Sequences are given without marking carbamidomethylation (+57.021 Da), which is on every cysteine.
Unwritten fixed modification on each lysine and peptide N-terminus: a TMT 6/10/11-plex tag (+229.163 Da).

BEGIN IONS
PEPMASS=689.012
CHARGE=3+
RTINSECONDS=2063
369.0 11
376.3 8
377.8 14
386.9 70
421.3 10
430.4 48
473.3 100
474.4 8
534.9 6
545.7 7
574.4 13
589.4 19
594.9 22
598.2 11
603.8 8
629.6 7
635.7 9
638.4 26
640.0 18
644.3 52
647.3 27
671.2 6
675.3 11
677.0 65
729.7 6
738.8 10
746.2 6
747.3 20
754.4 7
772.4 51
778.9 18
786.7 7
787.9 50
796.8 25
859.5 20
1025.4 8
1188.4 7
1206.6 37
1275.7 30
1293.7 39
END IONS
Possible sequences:
1. YSPTS[+79.9663]PTYSPTTPK - 50%
2. YS[+79.9663]PTSPTYSPTTPK - 40%
3. YSPT[+79.9663]SPTYSPTTPK - 10%
The peaks do not settle the modification site.
Observed mass: 2064.014 Da
Matched peaks (first sequence):
376.3 → y1
386.9 → y5^2+
430.4 → y6^2+
473.3 → y2
474.4 → y2 isotope
574.4 → y3
594.9 → b8-H2O^2+
598.2 → b9-H3PO4^2+
603.8 → b8^2+
638.4 → b9-H2O^2+
647.3 → b9^2+ or b10-H3PO4^2+
675.3 → y4
746.2 → b11^2+
747.3 → b5-H3PO4
754.4 → y5-H2O
772.4 → y5
787.9 → b12-H2O^2+ or y13-H3PO4^2+
796.8 → b12^2+ or b13-H3PO4^2+
859.5 → y6
1025.4 → b7-H2O
1206.6 → b8
1293.7 → b9

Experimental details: Sample organism: Homo sapiens. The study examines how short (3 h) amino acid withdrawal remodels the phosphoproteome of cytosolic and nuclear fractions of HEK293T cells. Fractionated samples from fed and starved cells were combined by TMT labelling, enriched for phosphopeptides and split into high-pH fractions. Experimental condition: strain: HEK293T; material: cells; extract: phosphopeptide enrichment (Fe-NTA); fraction: 6. Proteins were proteolysed with trypsin. The instrument was Orbitrap Fusion Lumos, and the fragmentation method was CID. Expect fragment mass errors of up to 0.5 m/z.